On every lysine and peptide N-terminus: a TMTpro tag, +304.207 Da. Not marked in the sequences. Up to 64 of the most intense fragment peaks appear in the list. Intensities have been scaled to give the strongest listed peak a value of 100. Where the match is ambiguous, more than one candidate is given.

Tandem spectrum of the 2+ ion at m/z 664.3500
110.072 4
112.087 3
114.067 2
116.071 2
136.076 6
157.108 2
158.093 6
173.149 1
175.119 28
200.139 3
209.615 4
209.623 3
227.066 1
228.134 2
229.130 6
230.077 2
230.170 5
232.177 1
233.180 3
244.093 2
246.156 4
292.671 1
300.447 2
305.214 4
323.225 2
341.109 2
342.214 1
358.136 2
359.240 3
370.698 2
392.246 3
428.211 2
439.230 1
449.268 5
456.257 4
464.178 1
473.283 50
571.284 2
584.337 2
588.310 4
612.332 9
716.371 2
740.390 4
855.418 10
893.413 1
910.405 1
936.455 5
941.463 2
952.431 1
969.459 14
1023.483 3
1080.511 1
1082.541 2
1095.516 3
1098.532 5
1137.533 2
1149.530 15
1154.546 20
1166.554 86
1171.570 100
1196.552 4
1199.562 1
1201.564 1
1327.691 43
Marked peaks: {"175.119": "y1 +R", "246.156": "y2 +A", "359.240": "y3 +I", "473.283": "y4 +N", "588.310": "y5 +D", "716.371": "y6 +Q", "936.455": "y8 +GY", "392.246": "b1 +S", "449.268": "b2 +G", "612.332": "b3 +Y", "740.390": "b4 +Q", "855.418": "b5 +D", "969.459": "b6 +N", "1082.541": "b7 +I", "157.108": "y1-H2O", "158.093": "y1-NH3", "229.130": "y2-NH3", "342.214": "y3-NH3", "456.257": "y4-NH3", "571.284": "y5-NH3", "952.431": "b6-NH3", "584.337": "a3", "941.463": "a6", "1327.691": "p", "358.136": "internal QDN", "464.178": "internal GYQD", "112.087": "imm(R-NH3)", "136.076": "imm(Y)", "305.214": "intact tag"}
Proposed peptide: SGYQDNIAR
Assignment confidence: near certain, 99%
Alternatives: none in contention
Formula: C50[13C]7H91N15[15N]2O19
Monoisotopic mass: 1326.6853 Da
Error: +0.1 ppm
Share of listed intensity explained: 44%
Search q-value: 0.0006
Protein match: Desmin (DES, P17661)
Residues: 361-369
Species: Homo sapiens
Cleavage: one end was not made by the enzyme

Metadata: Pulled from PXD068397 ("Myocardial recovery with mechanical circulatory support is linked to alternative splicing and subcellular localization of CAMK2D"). Sample source (organism): Homo sapiens. Peptides were generated by digestion with trypsin. The peptides were measured on Q Exactive HF-X. These are deconvoluted peaks, so an ion of higher charge, the precursor included, can appear at its 1+ m/z.